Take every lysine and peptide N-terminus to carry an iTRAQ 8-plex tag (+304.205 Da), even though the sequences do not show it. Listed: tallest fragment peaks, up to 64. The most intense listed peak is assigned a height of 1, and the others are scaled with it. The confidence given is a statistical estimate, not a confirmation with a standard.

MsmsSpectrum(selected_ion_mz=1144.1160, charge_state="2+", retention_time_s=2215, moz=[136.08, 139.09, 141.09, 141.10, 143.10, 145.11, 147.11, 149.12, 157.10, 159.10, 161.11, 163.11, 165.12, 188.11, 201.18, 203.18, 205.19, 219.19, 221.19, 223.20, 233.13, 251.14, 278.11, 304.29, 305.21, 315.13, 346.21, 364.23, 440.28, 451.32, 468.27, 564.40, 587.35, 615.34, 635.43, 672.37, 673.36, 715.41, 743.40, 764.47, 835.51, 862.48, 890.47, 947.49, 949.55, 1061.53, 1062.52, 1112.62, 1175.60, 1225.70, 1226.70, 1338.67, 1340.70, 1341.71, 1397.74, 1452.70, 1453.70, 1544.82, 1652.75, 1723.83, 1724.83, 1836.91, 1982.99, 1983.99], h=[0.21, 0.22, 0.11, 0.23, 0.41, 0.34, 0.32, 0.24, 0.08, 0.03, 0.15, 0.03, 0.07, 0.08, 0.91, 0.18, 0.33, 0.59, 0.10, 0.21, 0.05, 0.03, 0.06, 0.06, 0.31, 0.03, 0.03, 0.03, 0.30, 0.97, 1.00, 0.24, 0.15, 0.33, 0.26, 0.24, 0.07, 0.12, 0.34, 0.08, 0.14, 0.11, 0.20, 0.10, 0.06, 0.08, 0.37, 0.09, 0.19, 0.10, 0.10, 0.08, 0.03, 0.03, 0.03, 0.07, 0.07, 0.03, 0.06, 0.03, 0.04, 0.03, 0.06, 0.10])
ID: YFGAFGN[+0.9840]LYNAEAIK
Probability: 99%
Other candidates: none
Theoretical neutral mass: 2286.2146 Da; Mass error: +1.2 ppm; Matched intensity: 56%; Backbone bonds with an ion: 14 of 14; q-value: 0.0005
Marked peaks:
468.27	b1
451.32	y1
1062.52	b7
743.40	b4
615.34	b2
305.21	whole tag
440.28	a1
635.43	y3
672.37	b3
564.40	y2
136.08	immonium Y
890.47	b5
1175.60	b8
587.35	a2
835.51	y5
715.41	a4
862.48	a5
1226.70	y8 13C
947.49	b6
1225.70	y8
1112.62	y7
1338.67	b9
764.47	y4
1453.70	b10 13C
1452.70	b10
949.55	y6
278.11	YN internal
1652.75	b12
1724.83	b13 13C
1836.91	b14
1397.74	y10
1723.83	b13
315.13	NAE internal
1544.82	y11

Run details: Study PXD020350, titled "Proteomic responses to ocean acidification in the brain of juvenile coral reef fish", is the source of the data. The material is from Acanthochromis polyacanthus. Sample details: material: whole brain; time: juvenile, 5 weeks old; extract: protein, tryptic peptides, SCX fractionated; mixed channels: control and elevated CO2 (short-term, long-term, inter-generational) for sensitive and tolerant parental phenotypes. Protease used: trypsin. Instrument | Q Exactive HF.